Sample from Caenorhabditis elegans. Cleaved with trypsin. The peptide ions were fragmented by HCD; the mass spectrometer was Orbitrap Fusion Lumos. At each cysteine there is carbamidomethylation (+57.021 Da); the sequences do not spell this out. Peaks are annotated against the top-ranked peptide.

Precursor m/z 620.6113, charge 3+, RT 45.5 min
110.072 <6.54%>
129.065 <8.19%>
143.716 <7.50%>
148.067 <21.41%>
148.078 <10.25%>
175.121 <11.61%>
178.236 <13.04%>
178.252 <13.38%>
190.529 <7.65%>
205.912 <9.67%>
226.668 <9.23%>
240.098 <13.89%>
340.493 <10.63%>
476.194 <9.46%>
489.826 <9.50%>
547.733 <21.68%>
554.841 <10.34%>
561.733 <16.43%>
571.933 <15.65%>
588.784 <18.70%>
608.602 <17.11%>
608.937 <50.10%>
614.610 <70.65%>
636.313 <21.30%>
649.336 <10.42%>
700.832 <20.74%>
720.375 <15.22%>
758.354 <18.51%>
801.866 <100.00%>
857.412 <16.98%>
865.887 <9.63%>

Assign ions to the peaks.
175.121	y1
649.336	y5
720.375	y6
636.313	y10(2+)
700.832	y11(2+)
758.354	y12(2+)
801.866	y13(2+)
865.887	y14(2+)
240.098	b2-18
561.733	b9-18(2+)
614.610	prec-18(3+)
110.072	imm(H)

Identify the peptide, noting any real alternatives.
EQSDEEREHATELMR (prob. 99%)

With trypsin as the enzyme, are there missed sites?
The number of missed sites is 1: after R7.

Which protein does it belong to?
Ferritin (ftn-2, Q9TYS3), residues 53 to 67.

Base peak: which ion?
The peak at m/z 801.866 is the ion y13(2+), which here means the last 13 residues (SDEEREHATELMR), charge 2+.